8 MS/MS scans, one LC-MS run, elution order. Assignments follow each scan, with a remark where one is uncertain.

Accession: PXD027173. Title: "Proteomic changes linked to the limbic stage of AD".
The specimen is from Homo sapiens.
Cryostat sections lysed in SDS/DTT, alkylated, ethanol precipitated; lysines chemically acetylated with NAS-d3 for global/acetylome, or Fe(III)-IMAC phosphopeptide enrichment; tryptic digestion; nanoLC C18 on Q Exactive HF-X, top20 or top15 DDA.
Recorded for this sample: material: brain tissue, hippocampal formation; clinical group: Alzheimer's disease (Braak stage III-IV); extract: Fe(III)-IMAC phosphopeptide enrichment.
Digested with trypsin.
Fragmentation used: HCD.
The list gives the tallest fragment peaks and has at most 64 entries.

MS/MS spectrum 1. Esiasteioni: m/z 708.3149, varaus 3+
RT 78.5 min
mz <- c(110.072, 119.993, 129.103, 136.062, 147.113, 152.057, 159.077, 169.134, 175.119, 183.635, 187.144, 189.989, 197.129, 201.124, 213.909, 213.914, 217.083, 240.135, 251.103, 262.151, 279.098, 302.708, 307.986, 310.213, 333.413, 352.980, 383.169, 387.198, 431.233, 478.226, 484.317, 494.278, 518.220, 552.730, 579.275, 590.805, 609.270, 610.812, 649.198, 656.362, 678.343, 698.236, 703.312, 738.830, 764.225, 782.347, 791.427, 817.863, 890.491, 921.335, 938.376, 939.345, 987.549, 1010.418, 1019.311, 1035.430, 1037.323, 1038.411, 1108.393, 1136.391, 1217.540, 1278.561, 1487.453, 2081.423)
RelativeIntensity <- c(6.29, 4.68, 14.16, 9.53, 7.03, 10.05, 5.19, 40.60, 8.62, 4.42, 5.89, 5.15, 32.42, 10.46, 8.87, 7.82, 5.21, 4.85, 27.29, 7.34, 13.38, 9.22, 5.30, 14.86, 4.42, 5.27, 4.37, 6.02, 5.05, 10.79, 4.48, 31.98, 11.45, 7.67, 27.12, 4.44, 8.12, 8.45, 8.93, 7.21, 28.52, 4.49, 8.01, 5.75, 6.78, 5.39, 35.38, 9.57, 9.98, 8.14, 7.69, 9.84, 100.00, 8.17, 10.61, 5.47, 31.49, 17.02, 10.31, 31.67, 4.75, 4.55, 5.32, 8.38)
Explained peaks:
175.119 y1 +R
262.151 y2 +S
478.226 y4 +SE
579.275 y5 +T
678.343 y6 +V
791.427 y7 +L
890.491 y8 +V
987.549 y9 +P
494.278 y9++
649.198 b6
764.225 b7 +D
1037.323 b10 +ESG
1136.391 b11 +V
939.345 b10-H3PO4
1019.311 b10-H2O
1038.411 b11-H3PO4
1108.393 a11
169.134 int(VP-CO)
197.129 int(VP)
201.124 int(VT)
217.083 int(ES)
310.213 int(PVL)
110.072 imm. H
Sequence: HT[Phospho]GSGEDESGVPVLVTSESR (confidence 50%); or HTGS[Phospho]GEDESGVPVLVTSESR (confidence 50%)
Too few site-determining ions to place the modification firmly.
Organism: Homo sapiens

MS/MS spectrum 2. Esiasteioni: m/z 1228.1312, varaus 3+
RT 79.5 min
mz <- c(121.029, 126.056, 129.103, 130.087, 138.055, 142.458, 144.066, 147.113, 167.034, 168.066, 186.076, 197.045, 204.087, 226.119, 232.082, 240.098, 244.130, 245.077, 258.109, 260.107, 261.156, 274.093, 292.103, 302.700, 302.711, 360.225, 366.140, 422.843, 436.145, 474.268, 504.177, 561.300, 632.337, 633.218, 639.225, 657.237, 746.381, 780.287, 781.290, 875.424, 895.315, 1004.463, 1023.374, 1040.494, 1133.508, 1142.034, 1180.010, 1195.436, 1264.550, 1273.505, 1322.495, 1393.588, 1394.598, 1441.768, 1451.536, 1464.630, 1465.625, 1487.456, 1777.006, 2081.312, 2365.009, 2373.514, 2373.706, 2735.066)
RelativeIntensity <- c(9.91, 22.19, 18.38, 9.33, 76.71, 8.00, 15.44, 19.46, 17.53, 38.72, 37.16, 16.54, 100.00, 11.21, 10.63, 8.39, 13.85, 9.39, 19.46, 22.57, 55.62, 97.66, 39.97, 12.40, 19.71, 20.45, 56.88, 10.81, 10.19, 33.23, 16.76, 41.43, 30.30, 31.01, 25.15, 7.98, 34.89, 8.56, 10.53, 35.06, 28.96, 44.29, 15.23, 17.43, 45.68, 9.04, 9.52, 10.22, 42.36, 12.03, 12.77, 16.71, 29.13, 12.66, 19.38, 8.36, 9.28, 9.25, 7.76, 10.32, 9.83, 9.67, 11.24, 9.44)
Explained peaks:
147.113 y1 +K
261.156 y2 +N
360.225 y3 +V
474.268 y4 +N
561.300 y5 +S
632.337 y6 +A
746.381 y7 +N
875.424 y8 +E
1004.463 y9 +E
1133.508 y10 +E
1264.550 y11 +M
1393.588 y12 +E
1464.630 y13 +A
260.107 b2 +MQ
504.177 b4 +ED
633.218 b5 +E
780.287 b6 +F
895.315 b7 +D
1023.374 b8 +Q
1322.495 b11 +GNQ
1451.536 b12 +E
129.103 y1-H2O
130.087 y1-NH3
244.130 y2-NH3
240.098 int(QE-H2O)
245.077 int(ED)
258.109 int(QE)
1465.625 y13 isotope
Sequence: MQEDEFDQGNQEQEDNS[Phospho]NAEMEEENASNVNK (confidence 99%)
Precursor error: +2.4 ppm | Intensity explained: 45% | Organism: Homo sapiens

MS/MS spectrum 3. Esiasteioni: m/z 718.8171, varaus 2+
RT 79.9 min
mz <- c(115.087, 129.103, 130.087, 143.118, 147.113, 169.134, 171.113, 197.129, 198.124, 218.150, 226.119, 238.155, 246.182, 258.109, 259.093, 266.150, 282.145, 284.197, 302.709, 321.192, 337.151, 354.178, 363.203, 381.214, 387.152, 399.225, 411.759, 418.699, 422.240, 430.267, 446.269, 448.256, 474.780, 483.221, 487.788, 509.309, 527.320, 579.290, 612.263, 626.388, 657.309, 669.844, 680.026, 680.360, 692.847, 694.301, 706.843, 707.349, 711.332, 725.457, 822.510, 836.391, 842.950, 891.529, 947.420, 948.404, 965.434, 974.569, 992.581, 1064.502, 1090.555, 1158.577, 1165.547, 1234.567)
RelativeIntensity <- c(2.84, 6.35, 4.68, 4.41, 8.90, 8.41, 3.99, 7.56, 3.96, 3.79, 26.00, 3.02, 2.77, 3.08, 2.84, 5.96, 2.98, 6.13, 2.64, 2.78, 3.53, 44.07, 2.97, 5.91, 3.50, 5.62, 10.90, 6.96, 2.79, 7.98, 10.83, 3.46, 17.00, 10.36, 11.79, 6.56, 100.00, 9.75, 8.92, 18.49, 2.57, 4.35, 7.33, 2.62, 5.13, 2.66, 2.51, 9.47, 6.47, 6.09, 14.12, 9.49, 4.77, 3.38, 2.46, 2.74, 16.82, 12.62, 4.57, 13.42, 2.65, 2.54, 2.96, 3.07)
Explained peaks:
147.113 y1 +K
171.113 b2 +GL
284.197 b3 +L
707.349 b6 +T[Phospho]EI
129.103 y1-H2O
130.087 y1-NH3
143.118 a2
Sequence: GLLT[Phospho]EIQC[Carbamidomethyl]KS[Phospho]K (confidence 90%)
Precursor error: +0.9 ppm | Intensity explained: 8% | Organism: Homo sapiens

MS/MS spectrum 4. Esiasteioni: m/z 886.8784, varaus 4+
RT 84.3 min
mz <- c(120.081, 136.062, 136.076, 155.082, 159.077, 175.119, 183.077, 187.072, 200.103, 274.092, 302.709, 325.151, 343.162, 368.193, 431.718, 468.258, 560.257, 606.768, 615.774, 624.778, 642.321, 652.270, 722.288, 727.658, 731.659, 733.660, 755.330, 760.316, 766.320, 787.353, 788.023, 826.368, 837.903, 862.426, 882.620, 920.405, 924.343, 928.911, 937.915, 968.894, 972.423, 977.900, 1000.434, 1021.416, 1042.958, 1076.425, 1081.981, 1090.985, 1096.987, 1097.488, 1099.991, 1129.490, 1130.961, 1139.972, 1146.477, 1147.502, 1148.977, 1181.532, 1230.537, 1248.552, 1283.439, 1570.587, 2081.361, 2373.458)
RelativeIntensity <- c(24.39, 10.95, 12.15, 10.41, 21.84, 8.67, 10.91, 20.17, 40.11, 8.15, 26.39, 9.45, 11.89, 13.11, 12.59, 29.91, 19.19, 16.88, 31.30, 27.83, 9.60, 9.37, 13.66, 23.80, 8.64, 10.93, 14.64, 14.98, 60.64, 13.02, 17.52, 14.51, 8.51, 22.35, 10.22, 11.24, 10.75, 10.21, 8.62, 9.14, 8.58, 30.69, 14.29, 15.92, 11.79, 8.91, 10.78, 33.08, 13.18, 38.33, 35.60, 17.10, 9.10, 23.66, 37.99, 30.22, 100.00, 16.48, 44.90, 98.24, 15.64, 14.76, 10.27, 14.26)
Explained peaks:
468.258 y4
722.288 y6 +SS[Phospho]
924.343 y8 +SD
1283.439 y11 +DED
1570.587 y14 +SSL
977.900 y18++
652.270 y18+++
1021.416 y19++ +S
1148.977 y22++ +PGT
766.320 y22+++
187.072 b2 +GE
755.330 b8
826.368 b9 +A
1000.434 b11 +SS
1147.502 b12 +F
1248.552 b13 +T
624.778 b13++
928.911 y18-H3PO4++
968.894 y18-H2O++
972.423 y19-H3PO4++
1099.991 y22-H3PO4++
1139.972 y22-H2O++
1129.490 b12-H2O
1230.537 b13-H2O
615.774 b13-H2O++
159.077 a2
882.620 precursor-NH3++++
155.082 int(PG)
343.162 int(PGTS)
120.081 imm. F
Sequence: GEGSSSLHASSFTPGTSPTSVSSLDEDSDSS[Phospho]PSHK (confidence 50%); or GEGSSSLHASSFTPGTSPTSVSSLDEDS[Phospho]DSSPSHK (confidence 25%); or GEGSSSLHASSFTPGTSPTSVSSLDEDSDS[Phospho]SPSHK (confidence 15%)
Too few site-determining ions to place the modification firmly.
Organism: Homo sapiens

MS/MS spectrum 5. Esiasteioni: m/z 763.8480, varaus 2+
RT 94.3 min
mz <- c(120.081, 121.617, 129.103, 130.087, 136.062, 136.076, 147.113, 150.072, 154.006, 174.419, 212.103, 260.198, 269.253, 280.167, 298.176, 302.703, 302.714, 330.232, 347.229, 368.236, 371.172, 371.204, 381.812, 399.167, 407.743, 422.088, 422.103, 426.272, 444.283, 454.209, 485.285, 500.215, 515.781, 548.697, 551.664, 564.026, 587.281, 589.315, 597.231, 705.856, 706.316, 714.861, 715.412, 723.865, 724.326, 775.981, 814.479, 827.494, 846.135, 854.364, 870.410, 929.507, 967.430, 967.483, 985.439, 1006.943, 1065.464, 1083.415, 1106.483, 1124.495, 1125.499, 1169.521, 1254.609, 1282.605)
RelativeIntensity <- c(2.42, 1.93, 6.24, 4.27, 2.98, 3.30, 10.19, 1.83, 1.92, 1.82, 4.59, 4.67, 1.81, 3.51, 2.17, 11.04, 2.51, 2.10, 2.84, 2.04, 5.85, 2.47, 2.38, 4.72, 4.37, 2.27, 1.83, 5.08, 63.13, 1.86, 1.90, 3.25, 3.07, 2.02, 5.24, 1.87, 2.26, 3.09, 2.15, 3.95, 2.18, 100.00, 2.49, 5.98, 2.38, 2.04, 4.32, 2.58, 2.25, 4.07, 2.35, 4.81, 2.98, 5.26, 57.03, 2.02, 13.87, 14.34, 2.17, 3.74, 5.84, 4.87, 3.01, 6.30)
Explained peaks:
147.113 y1 +K
260.198 y2 +L
347.229 y3 +S
444.283 y4 +P
715.412 y6 +RD
814.479 y7 +V
407.743 y7++
929.507 y8 +D
515.781 y9++ +T
589.315 y10++ +F
1083.415 b9
129.103 y1-H2O
130.087 y1-NH3
426.272 y4-H2O
399.167 b4-H3PO4
500.215 b5-H3PO4
870.410 b8-H3PO4
985.439 b9-H3PO4
1169.521 b11-H3PO4
1282.605 b12-H3PO4
714.861 precursor-H3PO4++
280.167 int(PSL-H2O)
298.176 int(PSL)
371.204 int(DVR)
120.081 imm. F
Sequence: [Gln->pyro-Glu]-QAS[Phospho]FTDVRDPSLK (confidence 98%)
Precursor error: +0.0 ppm | Intensity explained: 71% | Organism: Homo sapiens

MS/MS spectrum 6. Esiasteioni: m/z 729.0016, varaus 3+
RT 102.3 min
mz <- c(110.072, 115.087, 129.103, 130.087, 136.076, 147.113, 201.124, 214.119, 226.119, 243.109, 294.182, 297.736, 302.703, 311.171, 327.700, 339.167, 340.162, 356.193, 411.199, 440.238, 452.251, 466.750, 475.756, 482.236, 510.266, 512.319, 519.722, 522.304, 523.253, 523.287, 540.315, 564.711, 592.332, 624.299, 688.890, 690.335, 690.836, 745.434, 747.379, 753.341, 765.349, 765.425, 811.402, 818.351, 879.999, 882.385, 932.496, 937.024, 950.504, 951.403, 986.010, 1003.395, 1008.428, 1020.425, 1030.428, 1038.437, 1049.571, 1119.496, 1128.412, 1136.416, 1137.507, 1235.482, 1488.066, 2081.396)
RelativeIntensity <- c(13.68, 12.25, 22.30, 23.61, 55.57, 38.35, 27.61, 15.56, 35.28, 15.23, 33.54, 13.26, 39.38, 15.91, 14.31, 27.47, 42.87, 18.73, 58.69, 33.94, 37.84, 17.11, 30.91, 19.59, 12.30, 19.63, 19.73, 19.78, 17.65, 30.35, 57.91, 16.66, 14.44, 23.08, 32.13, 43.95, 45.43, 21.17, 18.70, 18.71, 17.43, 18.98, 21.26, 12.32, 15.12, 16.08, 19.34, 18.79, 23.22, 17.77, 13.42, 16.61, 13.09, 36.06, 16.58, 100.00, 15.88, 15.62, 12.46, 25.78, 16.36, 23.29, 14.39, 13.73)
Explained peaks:
147.113 y1 +K
294.182 y2 +F
523.253 y4 +ND
624.299 y5 +T
753.341 y6 +E
882.385 y7 +E
1136.416 y9 +SS[Phospho]
1235.482 y10 +V
243.109 b2 +QN
356.193 b3 +L
540.315 b5 +LA
765.425 b7 +PQ
950.504 b9 +NA
1049.571 b10 +V
129.103 y1-H2O
130.087 y1-NH3
951.403 y8-H3PO4
1038.437 y9-H3PO4
519.722 y9-H3PO4++
1137.507 y10-H3PO4
339.167 b3-NH3
452.251 b4-NH3
522.304 b5-H2O
523.287 b5-NH3
932.496 b9-H2O
512.319 a5
226.119 int(PQ)
340.162 int(PQN)
411.199 int(APQN)
510.266 int(PQNAV)
Sequence: QNLLAPQNAVSS[Phospho]EETNDFK (confidence 95%)
Precursor error: +4.3 ppm | Intensity explained: 54% | Organism: Homo sapiens

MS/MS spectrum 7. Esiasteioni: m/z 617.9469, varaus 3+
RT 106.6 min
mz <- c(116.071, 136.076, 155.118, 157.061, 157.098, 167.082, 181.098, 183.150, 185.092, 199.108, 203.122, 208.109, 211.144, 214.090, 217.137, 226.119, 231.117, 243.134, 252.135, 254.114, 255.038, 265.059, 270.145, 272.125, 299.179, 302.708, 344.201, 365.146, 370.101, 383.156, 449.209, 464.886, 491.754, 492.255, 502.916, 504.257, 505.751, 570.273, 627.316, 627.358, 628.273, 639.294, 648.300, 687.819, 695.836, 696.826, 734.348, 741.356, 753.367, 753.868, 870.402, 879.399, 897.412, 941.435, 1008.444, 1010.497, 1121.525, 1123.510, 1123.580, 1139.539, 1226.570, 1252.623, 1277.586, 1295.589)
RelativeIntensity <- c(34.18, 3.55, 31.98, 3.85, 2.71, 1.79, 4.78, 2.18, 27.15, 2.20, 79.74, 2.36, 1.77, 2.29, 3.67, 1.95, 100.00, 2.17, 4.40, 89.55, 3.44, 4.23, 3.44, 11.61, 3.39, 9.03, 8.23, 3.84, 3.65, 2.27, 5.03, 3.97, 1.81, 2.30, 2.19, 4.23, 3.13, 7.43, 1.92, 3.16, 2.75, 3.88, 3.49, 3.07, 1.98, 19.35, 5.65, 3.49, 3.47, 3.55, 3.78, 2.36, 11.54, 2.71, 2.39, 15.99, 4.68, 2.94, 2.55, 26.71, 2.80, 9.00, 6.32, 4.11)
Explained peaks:
116.071 y1 +P
370.101 y3 +SS[Phospho]
231.117 b2 +VM
344.201 b3 +I
185.092 y2-H3PO4
265.059 y2-H2O
272.125 y3-H3PO4
203.122 a2
181.098 int(PT-H2O)
183.150 int(IP-CO)
199.108 int(PT)
211.144 int(IP)
243.134 int(IE)
252.135 int(PTA-H2O)
255.038 int(SS[Phospho])
270.145 int(PTA)
504.257 int(PTAPH)
628.273 int(PHTEY)
741.356 int(PHTEYI)
136.076 imm. Y
Sequence: VMIPTAPHTEYIESS[Phospho]P (confidence 85%); or anything else (confidence 15%)
Precursor error: +1.5 ppm | Intensity explained: 48% | Organism: Homo sapiens

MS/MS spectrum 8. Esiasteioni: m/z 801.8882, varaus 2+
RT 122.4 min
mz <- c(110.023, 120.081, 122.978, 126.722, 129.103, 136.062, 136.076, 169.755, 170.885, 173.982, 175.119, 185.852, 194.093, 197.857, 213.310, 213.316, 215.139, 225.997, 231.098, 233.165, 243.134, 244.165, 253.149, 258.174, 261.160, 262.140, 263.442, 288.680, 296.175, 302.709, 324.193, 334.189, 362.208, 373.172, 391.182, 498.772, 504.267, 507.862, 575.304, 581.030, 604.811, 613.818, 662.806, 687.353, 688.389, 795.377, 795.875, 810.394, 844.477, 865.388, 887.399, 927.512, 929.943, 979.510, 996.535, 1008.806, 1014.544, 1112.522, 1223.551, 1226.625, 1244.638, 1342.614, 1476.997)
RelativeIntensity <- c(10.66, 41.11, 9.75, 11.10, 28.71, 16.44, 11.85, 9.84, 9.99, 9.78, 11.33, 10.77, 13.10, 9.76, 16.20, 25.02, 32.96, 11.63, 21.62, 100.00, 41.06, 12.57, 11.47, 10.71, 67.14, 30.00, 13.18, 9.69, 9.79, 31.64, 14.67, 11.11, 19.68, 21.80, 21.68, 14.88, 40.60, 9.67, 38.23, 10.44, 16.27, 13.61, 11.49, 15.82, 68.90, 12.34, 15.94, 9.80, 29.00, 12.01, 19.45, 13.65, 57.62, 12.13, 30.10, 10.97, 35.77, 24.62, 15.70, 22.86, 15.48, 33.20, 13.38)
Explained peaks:
262.140 y2 +DK
391.182 y3 +E
504.267 y4 +L
575.304 y5 +A
688.389 y6 +L
844.477 y8 +GV
1112.522 y10 +ST[Phospho]
1342.614 y12 +TE
261.160 b2 +LF
362.208 b3 +T
129.103 y1-H2O
373.172 y3-H2O
927.512 y9-H3PO4
1014.544 y10-H3PO4
1223.551 y11-H2O
1244.638 y12-H3PO4
662.806 y12-H2O++
233.165 a2
215.139 int(LE-CO)
231.098 int(TE)
243.134 int(LE)
120.081 imm. F
Sequence: LFTEST[Phospho]GVLALEDK (confidence 85%); or LFTES[Phospho]TGVLALEDK (confidence 10%)
Too few site-determining ions to place the modification firmly.
Precursor error: +1.8 ppm | Intensity explained: 55%